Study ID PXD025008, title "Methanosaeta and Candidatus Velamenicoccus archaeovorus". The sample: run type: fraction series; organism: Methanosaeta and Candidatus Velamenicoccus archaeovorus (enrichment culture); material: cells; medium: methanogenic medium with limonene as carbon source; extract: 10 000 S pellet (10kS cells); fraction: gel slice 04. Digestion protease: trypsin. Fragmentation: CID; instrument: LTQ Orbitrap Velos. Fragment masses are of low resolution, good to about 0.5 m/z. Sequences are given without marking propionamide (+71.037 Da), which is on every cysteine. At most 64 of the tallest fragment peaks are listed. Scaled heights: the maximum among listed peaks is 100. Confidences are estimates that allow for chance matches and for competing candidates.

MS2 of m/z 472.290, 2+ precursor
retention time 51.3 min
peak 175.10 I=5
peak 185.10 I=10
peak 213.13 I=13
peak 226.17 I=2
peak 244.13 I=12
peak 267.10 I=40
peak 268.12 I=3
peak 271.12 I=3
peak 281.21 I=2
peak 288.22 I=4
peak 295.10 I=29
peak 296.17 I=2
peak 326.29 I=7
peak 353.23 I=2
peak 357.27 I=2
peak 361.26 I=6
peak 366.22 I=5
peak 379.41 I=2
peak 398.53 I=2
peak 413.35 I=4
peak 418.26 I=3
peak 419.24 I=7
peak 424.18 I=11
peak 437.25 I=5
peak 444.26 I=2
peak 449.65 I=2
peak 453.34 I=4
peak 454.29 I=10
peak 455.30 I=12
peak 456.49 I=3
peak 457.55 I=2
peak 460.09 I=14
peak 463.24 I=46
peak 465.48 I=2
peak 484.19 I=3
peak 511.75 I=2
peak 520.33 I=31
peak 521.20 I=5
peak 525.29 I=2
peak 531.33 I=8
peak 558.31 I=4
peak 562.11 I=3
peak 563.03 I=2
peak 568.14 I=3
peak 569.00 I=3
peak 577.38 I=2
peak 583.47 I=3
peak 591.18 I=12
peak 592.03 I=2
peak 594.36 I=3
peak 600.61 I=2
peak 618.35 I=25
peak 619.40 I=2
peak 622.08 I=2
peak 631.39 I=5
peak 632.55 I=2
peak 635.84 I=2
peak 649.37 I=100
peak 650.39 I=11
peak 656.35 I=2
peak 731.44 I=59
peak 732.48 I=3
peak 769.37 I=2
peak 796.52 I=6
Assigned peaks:
- 731.44: y6
- 463.24: prec-H2O++
- 618.35: y5
- 460.09: y3
- 213.13: b2
- 185.10: a2
- 531.33: y4
- 326.29: b3
- 361.26: y2
- 175.10: y1
- 413.35: b4
- 732.48: y6 M+1
- 583.47: b6
- 619.40: y5 M+1
Candidate sequences:
- VLLSAVWR, probability 99%
Modified residues: none; Share of listed intensity explained: 35%; Cleavages seen: 6 of 7